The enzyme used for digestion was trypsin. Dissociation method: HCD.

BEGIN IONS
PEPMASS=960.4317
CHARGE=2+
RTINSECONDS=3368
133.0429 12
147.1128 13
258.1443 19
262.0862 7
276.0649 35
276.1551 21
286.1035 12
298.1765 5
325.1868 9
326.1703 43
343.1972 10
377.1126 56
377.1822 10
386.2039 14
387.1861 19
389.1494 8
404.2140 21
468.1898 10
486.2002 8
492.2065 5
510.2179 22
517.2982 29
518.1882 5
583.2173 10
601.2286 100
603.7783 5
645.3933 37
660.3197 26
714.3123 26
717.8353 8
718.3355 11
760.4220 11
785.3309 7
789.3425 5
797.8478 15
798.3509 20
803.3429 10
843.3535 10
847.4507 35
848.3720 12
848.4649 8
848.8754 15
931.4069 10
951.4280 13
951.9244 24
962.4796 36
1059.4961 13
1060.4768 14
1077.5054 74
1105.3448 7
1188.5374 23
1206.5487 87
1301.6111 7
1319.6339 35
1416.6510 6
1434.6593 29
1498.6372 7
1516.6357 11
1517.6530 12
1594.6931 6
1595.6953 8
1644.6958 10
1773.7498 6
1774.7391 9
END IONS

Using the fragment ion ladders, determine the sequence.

For the precursor at m/z 960.4317 in charge state 2+, the neutral mass is 1918.849 Da.

y ions, from the C-terminus, starting at water plus a proton (19.018):
y1 147.1128: +128.0950 = K
y2 276.1551: +129.0423 = E
y3 404.2140: +128.0589 = Q
y4 517.2982: +113.0842 = L/I
y5 645.3933: +128.0951 = K
y6 760.4220: +115.0287 = D
y7 847.4507: +87.0287 = S
y8 962.4796: +115.0289 = D
y9 1077.5054: +115.0258 = D
y10 1206.5487: +129.0433 = E
y11 1319.6339: +113.0852 = L/I
y12 1434.6593: +115.0254 = D
y13 1594.6931: +160.0338 = C(+57.02)
What is left from the last y ion to MH+: 325.16 = an unread stretch

b series from the N-terminal end, starting value H+ (1.007):
b(n) 326.1703: +325.1630 = an unread stretch
b(n) 486.2002: +160.0299 = C(+57.02)
b(n) 601.2286: +115.0284 = D
b(n) 714.3123: +113.0837 = L/I
b(n) 843.3535: +129.0412 = E
b(n) 1516.6357: +673.2822 = an unread stretch
b(n) 1644.6958: +128.0601 = Q
b(n) 1773.7498: +129.0540 = E
(MH+ - H2O) less the final b ion: 128.10 = K

Partial sequence: (325.1630 Da)C[+57.0215]DLEDDSDKLQEK. L stands for leucine or isoleucine, which have the same mass.

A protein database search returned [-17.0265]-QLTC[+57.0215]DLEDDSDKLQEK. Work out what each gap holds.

The gap of 325.1630 is [-17.0265]-QLT, calculated 325.164.
Whole peptide: calculated 1918.847 Da, measured 1918.849.

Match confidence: near certain
Matched peaks:
147.1128  y1 +K
276.1551  y2 +E
404.2140  y3 +Q
517.2982  y4 +L
645.3933  y5 +K
760.4220  y6 +D
847.4507  y7 +S
962.4796  y8 +D
1077.5054  y9 +D
1206.5487  y10 +E
603.7783  y10(2+)
1319.6339  y11 +L
660.3197  y11(2+)
1434.6593  y12 +D
717.8353  y12(2+)
1594.6931  y13 +C[+57.0215]
797.8478  y13(2+)
848.3720  y14(2+) +T
326.1703  b3 +[-17.0265]-QLT
486.2002  b4 +C[+57.0215]
601.2286  b5 +D
714.3123  b6 +L
843.3535  b7 +E
1516.6357  b13
1644.6958  b14 +Q
1773.7498  b15 +E
258.1443  y2-H2O
386.2039  y3-H2O
387.1861  y3-NH3
1059.4961  y9-H2O
1060.4768  y9-NH3
1188.5374  y10-H2O
1301.6111  y11-H2O
1416.6510  y12-H2O
789.3425  y13-NH3(2+)
468.1898  b4-H2O
583.2173  b5-H2O
1498.6372  b13-H2O
298.1765  a3
951.4280  prec-H2O(2+)
951.9244  prec-NH3(2+)
262.0862  TC[+57.0215] internal
276.0649  C[+57.0215]D internal
377.1126  TC[+57.0215]D internal
389.1494  C[+57.0215]DL internal
518.1882  C[+57.0215]DLE internal
133.0429  immonium C(cam)
718.3355  y12(2+) M+1
798.3509  y13(2+) M+1
848.8754  y14(2+) M+1
1595.6953  y13 M+1
1774.7391  b15 M+1